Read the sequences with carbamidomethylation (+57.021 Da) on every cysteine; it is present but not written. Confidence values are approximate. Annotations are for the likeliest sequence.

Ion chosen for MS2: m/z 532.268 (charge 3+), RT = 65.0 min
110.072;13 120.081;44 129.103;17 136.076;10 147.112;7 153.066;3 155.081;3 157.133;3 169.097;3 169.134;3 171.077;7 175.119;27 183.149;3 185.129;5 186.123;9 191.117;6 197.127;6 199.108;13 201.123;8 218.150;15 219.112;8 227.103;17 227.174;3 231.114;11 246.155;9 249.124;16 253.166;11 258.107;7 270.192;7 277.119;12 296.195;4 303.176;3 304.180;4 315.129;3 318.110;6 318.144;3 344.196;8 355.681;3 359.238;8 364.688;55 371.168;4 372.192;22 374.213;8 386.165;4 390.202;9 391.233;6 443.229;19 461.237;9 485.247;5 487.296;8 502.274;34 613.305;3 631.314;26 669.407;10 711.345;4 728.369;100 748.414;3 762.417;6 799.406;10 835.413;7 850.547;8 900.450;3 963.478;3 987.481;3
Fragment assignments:
175.12 → y1 +R
246.16 → y2 +A
374.21 → y3 +Q
502.27 → y4 +Q
631.31 → y5 +E
728.37 → y6 +P
364.69 → y6 2+
799.41 → y7 +A
900.45 → y8 +T
987.48 → y9 +S
277.12 → b2 +EF
390.20 → b3 +I
461.24 → b4 +A
485.25 → y4-NH3
613.31 → y5-H2O
711.35 → y6-NH3
355.68 → y6-H2O 2+
372.19 → b3-H2O
443.23 → b4-H2O
249.12 → a2
157.13 → internal IA-CO
169.10 → internal AP
185.13 → internal IA
191.12 → internal AF-CO
199.11 → internal PE-CO
219.11 → internal AF
227.10 → internal PE
258.11 → internal EQ
386.17 → internal EQQ
120.08 → immonium F
Likeliest peptide: EFIAFSTAPEQQAR
Chance of being right: 99%
Mods: none
Molecular formula: C71H107N19O23
Cleavages seen: 12 of 13
From protein: Extracellular solute-binding protein, family 1 (Pden_2152, A1B400)
Protein positions: 280-293
Taxon: Paracoccus denitrificans
Neutral mass: 1593.782 Da

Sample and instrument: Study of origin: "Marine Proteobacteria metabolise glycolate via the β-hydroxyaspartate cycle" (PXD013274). Biological source: Paracoccus denitrificans PD1222. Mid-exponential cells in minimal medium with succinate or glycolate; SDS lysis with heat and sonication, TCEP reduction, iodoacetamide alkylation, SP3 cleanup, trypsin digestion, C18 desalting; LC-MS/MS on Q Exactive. Sample details: strain: PD1222; material: cells; time: mid-exponential phase; extract: SDS lysate, tryptic peptides (SP3). The proteins underwent trypsin digestion. The experiment used Q Exactive as its mass spectrometer.